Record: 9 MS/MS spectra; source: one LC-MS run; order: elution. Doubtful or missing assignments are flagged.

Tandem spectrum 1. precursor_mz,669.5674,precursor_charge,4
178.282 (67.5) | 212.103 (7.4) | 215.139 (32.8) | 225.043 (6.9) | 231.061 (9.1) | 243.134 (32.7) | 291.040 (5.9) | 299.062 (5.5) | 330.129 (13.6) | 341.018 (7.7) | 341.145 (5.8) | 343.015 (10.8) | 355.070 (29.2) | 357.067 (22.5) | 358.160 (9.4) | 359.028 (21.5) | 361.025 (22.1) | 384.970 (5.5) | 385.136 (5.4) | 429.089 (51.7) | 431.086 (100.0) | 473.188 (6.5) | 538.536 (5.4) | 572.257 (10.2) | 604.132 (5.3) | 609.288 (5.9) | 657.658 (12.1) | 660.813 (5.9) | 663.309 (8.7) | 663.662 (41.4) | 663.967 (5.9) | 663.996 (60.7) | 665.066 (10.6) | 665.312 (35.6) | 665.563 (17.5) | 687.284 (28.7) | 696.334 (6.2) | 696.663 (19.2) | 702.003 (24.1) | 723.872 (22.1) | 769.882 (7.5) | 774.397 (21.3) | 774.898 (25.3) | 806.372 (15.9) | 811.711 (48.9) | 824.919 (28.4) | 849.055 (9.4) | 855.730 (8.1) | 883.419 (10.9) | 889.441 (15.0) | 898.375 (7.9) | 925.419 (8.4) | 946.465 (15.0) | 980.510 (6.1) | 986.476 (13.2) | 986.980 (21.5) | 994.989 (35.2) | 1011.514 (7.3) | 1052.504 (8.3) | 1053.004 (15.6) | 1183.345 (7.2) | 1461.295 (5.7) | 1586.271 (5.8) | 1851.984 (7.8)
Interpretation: LEDDVDPNETTGQHLKPAEFYEK
Certainty: 99%
PTMs: none
Elemental formula: C117H175N29O43
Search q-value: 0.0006
Source protein: tRNA uridine(34) hydroxylase (trhO, O31457)
Ions assigned:
m/z 663.996: y(17)^3 isotope
m/z 811.711: y(21)^3
m/z 663.662: y(17)^3
m/z 665.312: precursor-NH3^4
m/z 994.989: y(17)^2
m/z 215.139: a(2)
m/z 243.134: b(2)
m/z 687.284: b(6)
m/z 824.919: y(14)^2
m/z 774.898: y(13)^2 isotope
m/z 702.003: y(18)^3
m/z 723.872: y(12)^2
m/z 986.980: y(17)-NH3^2 isotope
m/z 774.397: y(13)^2
m/z 665.563: precursor-NH3^4 isotope
m/z 1053.004: y(18)^2 isotope
m/z 889.441: y(15)^2
m/z 946.465: y(16)^2
m/z 330.129: int. DDV
m/z 986.476: y(17)-NH3^2
m/z 883.419: y(7)
m/z 665.066: precursor-H2O^4
m/z 572.257: b(5)
m/z 358.160: b(3)
m/z 231.061: int. DD
m/z 1052.504: y(18)^2
m/z 898.375: b(8)
m/z 212.103: int. PN
m/z 1011.514: y(8)
m/z 473.188: b(4)
m/z 341.145: int. PNE

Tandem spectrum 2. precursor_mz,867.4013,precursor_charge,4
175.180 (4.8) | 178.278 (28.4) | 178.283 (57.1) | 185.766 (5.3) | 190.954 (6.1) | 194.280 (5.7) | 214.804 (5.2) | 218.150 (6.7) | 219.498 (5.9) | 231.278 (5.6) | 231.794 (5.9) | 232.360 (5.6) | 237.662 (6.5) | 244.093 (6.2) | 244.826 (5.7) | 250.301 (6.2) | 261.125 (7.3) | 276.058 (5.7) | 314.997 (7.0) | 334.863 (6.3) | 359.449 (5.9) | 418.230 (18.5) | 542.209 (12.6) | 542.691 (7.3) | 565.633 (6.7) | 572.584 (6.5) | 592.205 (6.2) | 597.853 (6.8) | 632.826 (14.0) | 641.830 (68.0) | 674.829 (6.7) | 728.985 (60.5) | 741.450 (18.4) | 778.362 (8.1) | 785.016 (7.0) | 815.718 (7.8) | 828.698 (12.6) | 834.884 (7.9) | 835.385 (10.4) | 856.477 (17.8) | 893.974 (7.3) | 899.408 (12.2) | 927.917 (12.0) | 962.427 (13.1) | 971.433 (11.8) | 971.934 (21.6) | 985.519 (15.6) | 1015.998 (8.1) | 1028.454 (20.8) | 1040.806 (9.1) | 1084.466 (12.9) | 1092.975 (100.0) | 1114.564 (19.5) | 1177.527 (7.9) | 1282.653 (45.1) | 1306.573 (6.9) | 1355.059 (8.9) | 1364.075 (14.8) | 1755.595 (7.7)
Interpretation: IREEFLEDHQQENEGSNEPAEEDPLIAEAK
Certainty: 90%
PTMs: none
Elemental formula: C146H224N40O58
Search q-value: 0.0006
Source protein: DNA polymerase III subunit tau (dnaX, P09122)
Ions assigned:
m/z 1092.975: b(18)^2
m/z 641.830: y(12)^2
m/z 728.985: b(18)^3
m/z 1282.653: y(12)
m/z 971.934: b(16)^2 isotope
m/z 1028.454: b(17)^2
m/z 1114.564: y(10)
m/z 418.230: y(4)
m/z 741.450: y(7)
m/z 856.477: y(8)
m/z 985.519: y(9)
m/z 632.826: y(12)-H2O^2
m/z 962.427: b(16)-H2O^2
m/z 1084.466: b(18)-NH3^2
m/z 542.209: int. PAEED
m/z 899.408: b(14)^2
m/z 927.917: b(15)^2
m/z 971.433: b(16)^2
m/z 835.385: b(13)^2 isotope
m/z 1040.806: b(27)^3
m/z 1355.059: b(23)-NH3^2
m/z 834.884: b(13)^2
m/z 785.016: b(20)^3
m/z 218.150: y(2)
m/z 244.093: int. EN

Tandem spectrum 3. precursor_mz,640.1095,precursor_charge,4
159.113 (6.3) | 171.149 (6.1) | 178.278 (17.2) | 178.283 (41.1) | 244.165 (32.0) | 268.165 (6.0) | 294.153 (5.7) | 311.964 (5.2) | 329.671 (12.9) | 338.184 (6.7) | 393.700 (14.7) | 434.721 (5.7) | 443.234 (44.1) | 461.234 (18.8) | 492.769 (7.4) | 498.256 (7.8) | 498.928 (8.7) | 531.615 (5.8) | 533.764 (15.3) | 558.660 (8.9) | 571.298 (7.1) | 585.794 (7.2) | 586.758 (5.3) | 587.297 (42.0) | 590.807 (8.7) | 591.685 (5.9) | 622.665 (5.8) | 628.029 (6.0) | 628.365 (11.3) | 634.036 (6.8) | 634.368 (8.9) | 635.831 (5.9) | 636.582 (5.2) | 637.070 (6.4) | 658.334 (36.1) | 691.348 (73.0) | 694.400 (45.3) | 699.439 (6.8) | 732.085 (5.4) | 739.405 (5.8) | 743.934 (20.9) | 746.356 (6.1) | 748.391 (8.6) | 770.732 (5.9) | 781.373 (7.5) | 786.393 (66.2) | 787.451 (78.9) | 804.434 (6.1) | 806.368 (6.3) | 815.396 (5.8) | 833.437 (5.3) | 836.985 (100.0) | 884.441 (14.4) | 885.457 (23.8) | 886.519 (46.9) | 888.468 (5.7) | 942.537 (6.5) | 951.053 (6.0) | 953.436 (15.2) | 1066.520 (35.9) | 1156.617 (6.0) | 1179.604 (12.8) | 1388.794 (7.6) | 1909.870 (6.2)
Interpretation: RVMEAAQVVSVPHEQLIVDVIPK
Certainty: 90%
PTMs: none
Elemental formula: C114H193N31O33S
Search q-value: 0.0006
Source protein: Cell division protein FtsA (ftsA, P28264)
Ions assigned:
m/z 836.985: y(15)^2
m/z 787.451: y(14)^2
m/z 786.393: b(7)
m/z 886.519: y(16)^2
m/z 694.400: y(12)^2
m/z 443.234: b(8)^2
m/z 587.297: b(5)
m/z 658.334: b(6)
m/z 244.165: y(2)
m/z 885.457: b(8)
m/z 743.934: y(13)^2
m/z 393.700: b(7)^2
m/z 329.671: b(6)^2
m/z 634.368: y(17)^3 isotope
m/z 492.769: b(9)^2
m/z 634.036: y(17)^3
m/z 294.153: b(5)^2
m/z 434.721: b(8)-NH3^2

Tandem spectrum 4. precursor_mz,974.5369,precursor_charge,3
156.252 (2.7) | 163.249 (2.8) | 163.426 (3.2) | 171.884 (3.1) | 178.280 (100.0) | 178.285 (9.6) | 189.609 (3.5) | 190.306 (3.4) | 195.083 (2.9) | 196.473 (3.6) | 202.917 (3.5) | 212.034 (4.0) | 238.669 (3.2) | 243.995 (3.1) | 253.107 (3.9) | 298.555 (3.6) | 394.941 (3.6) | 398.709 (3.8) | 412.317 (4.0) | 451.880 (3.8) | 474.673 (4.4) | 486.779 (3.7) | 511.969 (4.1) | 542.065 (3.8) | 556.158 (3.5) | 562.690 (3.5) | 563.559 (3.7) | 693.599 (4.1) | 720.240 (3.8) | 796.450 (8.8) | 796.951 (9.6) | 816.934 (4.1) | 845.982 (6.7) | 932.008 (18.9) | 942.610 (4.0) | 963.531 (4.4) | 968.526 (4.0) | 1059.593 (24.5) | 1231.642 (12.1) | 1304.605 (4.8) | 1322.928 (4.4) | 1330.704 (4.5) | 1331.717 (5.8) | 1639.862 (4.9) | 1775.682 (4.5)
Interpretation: GRGSVATLLVQTGTLHVGDPIVVGNTFGR
Certainty: 60%
Ions assigned:
m/z 1059.593: y(10)
m/z 932.008: b(19)^2
m/z 1231.642: y(12)
m/z 796.951: b(16)^2 isotope
m/z 796.450: b(16)^2
m/z 845.982: b(17)^2
m/z 1331.717: y(13) isotope
m/z 1330.704: y(13)
m/z 968.526: precursor-H2O^3

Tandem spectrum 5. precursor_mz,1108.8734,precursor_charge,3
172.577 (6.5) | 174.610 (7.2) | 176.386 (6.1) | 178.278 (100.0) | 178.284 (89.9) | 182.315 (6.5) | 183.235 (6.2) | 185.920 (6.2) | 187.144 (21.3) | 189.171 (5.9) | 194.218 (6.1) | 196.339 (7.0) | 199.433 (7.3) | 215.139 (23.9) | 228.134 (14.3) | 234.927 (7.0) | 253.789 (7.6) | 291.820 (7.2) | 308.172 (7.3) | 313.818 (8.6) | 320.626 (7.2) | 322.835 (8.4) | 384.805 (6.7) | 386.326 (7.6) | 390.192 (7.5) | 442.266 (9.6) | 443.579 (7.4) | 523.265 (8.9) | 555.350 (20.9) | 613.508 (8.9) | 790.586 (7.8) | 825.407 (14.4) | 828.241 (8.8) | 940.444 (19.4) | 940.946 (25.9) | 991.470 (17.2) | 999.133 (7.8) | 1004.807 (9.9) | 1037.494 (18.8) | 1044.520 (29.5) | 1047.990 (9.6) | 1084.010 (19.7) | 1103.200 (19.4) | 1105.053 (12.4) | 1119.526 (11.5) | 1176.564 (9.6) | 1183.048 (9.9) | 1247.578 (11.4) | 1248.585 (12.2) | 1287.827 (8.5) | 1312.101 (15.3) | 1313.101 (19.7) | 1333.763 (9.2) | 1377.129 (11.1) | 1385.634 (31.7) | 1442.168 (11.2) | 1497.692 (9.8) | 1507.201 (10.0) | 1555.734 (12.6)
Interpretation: TIVQLFEEQAANTPDHTALQYEGESLTYR
Certainty: 90%
PTMs: none
Elemental formula: C146H222N38O51
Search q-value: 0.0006
Source protein: Surfactin synthase subunit 1 (srfAA, P27206)
Ions assigned:
m/z 1385.634: y(24)^2
m/z 940.946: y(16)^2 isotope
m/z 215.139: b(2)
m/z 187.144: a(2)
m/z 555.350: b(5)
m/z 1103.200: precursor-NH3^3
m/z 940.444: y(16)^2
m/z 1037.494: y(27)^3
m/z 1312.101: y(23)^2
m/z 825.407: y(7)
m/z 1555.734: y(27)^2
m/z 1247.578: y(22)^2
m/z 1442.168: y(25)^2
m/z 1377.129: y(24)-NH3^2
m/z 1183.048: y(21)^2
m/z 1497.692: y(26)-NH3^2
m/z 442.266: b(4)
m/z 1047.990: y(18)^2

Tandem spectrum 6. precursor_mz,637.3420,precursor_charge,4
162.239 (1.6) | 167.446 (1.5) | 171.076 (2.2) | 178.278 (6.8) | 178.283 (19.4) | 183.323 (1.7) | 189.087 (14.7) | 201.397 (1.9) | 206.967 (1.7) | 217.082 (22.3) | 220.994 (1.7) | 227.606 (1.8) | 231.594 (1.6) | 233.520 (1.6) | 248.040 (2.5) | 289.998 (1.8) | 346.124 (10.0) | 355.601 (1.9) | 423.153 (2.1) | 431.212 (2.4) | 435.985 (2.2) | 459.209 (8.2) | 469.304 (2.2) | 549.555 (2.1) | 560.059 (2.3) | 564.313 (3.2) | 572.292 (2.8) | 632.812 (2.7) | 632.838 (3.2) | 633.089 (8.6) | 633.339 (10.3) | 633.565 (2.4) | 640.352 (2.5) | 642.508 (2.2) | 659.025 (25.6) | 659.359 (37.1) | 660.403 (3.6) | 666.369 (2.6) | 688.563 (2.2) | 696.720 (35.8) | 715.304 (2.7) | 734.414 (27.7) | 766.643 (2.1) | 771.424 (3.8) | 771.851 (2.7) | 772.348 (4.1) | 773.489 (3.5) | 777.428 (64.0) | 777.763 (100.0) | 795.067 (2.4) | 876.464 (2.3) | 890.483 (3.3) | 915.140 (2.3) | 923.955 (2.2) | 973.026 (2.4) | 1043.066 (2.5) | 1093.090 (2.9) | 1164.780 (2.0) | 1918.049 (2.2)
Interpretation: SEELIGEVLREFNREDVVIATK
Certainty: 60%
Ions assigned:
m/z 777.763: y(20)^3 isotope
m/z 777.428: y(20)^3
m/z 659.359: y(17)^3 isotope
m/z 696.720: y(18)^3
m/z 734.414: y(19)^3
m/z 659.025: y(17)^3
m/z 217.082: b(2)
m/z 189.087: a(2)
m/z 633.339: precursor-NH3^4 isotope
m/z 346.124: b(3)
m/z 633.089: precursor-NH3^4
m/z 459.209: b(4)
m/z 632.838: precursor-H2O^4
m/z 572.292: b(5)
m/z 431.212: a(4)
m/z 1918.049: y(16)

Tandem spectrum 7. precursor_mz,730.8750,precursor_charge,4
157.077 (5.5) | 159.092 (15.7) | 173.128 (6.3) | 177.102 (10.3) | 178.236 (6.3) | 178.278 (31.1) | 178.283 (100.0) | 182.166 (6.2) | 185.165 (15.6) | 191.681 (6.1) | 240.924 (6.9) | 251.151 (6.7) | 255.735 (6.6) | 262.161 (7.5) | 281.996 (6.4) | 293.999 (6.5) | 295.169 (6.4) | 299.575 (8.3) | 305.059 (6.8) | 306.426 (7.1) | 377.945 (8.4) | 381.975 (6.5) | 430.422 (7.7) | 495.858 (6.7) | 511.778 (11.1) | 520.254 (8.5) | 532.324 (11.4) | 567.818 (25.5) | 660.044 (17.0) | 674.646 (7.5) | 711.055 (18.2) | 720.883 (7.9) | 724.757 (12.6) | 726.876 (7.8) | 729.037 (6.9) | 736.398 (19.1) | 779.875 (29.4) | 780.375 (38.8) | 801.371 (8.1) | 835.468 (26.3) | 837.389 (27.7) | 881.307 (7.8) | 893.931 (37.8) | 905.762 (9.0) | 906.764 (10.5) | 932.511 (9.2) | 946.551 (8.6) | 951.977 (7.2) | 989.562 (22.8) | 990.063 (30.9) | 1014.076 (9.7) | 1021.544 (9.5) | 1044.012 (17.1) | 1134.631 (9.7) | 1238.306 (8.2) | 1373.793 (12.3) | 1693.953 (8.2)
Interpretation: IHSLEGVVWIIDPIDGTM[Oxidation]NFVHQQR
Certainty: 90%
PTMs: oxidation on M18
Elemental formula: C131H202N36O38S
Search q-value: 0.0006
Source protein: Inositol-1-monophosphatase (suhB, Q45499)
Ions assigned:
m/z 780.375: y(13)^2 isotope
m/z 893.931: y(15)^2
m/z 779.875: y(13)^2
m/z 837.389: y(14)^2
m/z 835.468: b(8)
m/z 567.818: b(10)^2
m/z 736.398: b(7)
m/z 159.092: imm(W)
m/z 1134.631: b(10)
m/z 1021.544: b(9)
m/z 520.254: y(13)^3
m/z 729.037: y(18)^3
m/z 251.151: b(2)

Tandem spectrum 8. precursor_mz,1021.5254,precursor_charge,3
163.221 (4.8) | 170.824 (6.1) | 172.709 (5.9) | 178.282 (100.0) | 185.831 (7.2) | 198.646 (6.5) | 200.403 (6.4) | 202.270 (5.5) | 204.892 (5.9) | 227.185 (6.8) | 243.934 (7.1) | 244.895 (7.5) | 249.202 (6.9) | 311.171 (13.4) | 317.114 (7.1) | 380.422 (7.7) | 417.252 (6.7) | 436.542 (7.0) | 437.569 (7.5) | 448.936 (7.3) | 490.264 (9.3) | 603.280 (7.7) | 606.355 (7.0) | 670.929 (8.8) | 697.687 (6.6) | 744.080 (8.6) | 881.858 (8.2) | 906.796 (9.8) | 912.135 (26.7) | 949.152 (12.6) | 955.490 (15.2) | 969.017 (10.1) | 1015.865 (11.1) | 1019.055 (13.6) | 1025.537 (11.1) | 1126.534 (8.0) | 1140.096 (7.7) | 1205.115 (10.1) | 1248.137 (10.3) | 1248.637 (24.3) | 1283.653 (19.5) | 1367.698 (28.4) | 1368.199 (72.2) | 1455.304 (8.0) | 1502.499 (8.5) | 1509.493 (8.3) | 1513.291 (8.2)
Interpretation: ISQPAASENEVGIDLTLEVALHLGDDTVR
Certainty: 90%
PTMs: none
Elemental formula: C131H216N36O48
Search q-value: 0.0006
Source protein: ATP synthase subunit beta (atpD, P37809)
Ions assigned:
m/z 1368.199: y(26)^2 isotope
m/z 1367.698: y(26)^2
m/z 912.135: y(26)^3
m/z 1248.637: y(23)^2 isotope
m/z 1283.653: y(24)^2
m/z 311.171: b(3)-H2O
m/z 1025.537: y(9)
m/z 1248.137: y(23)^2
m/z 969.017: y(18)^2
m/z 490.264: y(4)
m/z 1126.534: b(11)
m/z 1140.096: y(21)^2

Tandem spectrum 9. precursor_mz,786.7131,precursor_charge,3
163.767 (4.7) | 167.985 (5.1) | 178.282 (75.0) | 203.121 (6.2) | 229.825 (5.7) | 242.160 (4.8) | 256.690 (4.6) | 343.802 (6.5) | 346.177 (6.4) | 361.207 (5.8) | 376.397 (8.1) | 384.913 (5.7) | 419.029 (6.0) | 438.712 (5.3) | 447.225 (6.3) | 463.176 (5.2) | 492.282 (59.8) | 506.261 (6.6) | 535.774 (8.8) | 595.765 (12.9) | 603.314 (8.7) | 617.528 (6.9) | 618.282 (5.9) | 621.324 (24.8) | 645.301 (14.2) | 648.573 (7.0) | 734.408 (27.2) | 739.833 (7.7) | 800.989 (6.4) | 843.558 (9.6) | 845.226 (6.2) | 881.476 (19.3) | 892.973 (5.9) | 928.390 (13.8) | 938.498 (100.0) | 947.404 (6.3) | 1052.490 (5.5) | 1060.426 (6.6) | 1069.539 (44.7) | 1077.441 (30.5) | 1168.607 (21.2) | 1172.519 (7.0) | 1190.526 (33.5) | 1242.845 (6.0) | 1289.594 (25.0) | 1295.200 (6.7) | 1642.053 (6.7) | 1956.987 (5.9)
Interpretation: GISEEEATEMIVMGFIEPFTK
Certainty: 90%
PTMs: none
Elemental formula: C105H164N22O35S2
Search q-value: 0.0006
Source protein: Iron-sulfur cluster assembly protein SufB (sufB, O32162)
Ions assigned:
m/z 938.498: y(8)
m/z 492.282: y(4)
m/z 1069.539: y(9)
m/z 1190.526: b(11)
m/z 1077.441: b(10)
m/z 734.408: y(6)
m/z 1289.594: b(12)
m/z 621.324: y(5)
m/z 1168.607: y(10)
m/z 881.476: y(7)
m/z 928.390: b(9)-H2O
m/z 603.314: y(5)-H2O
m/z 1172.519: b(11)-H2O
m/z 346.177: int. PFT
m/z 447.225: int. GFIE

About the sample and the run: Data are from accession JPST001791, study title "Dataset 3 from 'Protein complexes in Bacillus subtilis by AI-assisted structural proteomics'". The sample analysed here came from Bacillus subtilis subsp. subtilis str. 168. Cells crosslinked in suspension with DSSO, lysed; soluble proteome fractionated by protein SEC into pools; tryptic digestion; crosslinked peptides enriched by SCX and separated by peptide SEC; Orbitrap Fusion Lumos or Q Exactive HF LC-MS/MS. Sample details: strain: 168; material: cells, soluble proteome; treatment: in-cell crosslinking with DSSO; extract: crosslinked peptides enriched by cation exchange and size exclusion chromatography. Cleavage enzyme: trypsin. The instrument in this experiment was Orbitrap Fusion Lumos.